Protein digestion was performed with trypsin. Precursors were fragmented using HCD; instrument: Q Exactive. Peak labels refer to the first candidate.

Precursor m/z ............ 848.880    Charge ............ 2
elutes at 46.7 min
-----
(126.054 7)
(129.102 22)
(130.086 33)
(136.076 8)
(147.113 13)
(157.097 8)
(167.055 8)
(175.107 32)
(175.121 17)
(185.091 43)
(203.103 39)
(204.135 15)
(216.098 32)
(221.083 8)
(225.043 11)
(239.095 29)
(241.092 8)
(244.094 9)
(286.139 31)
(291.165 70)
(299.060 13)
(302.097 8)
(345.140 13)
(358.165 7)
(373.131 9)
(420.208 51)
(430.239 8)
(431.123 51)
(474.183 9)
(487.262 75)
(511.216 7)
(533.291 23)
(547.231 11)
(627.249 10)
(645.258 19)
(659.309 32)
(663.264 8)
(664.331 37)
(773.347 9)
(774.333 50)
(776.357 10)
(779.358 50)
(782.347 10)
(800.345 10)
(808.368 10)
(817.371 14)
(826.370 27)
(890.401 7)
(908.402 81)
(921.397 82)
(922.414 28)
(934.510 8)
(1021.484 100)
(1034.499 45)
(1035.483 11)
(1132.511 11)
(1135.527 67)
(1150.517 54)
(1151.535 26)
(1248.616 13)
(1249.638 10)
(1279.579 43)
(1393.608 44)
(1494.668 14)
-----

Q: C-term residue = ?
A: Lysine (K)

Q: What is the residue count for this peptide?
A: 15 residues in total.

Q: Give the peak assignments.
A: 147.11 y1; 204.14 y2; 291.17 y3; 420.21 y4; 533.29 y5; 664.33 y6; 779.36 y7; 908.40 y8; 1021.48 y9; 1150.52 y10; 1279.58 y11; 1393.61 y12; 1494.67 y13; 203.10 b2; 547.23 b5; 129.10 y1-H2O; 130.09 y1-NH3; 890.40 y8-H2O; 1132.51 y10-H2O; 185.09 b2-H2O; 286.14 b3-H2O; 175.11 a2; 216.10 internal TN; 244.09 internal NE; 345.14 internal TNE; 373.13 internal NEE; 474.18 internal TNEE

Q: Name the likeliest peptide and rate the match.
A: TTTNEELEDMLESGK
Estimated probability: 99%

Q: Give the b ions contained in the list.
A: b2 and b5.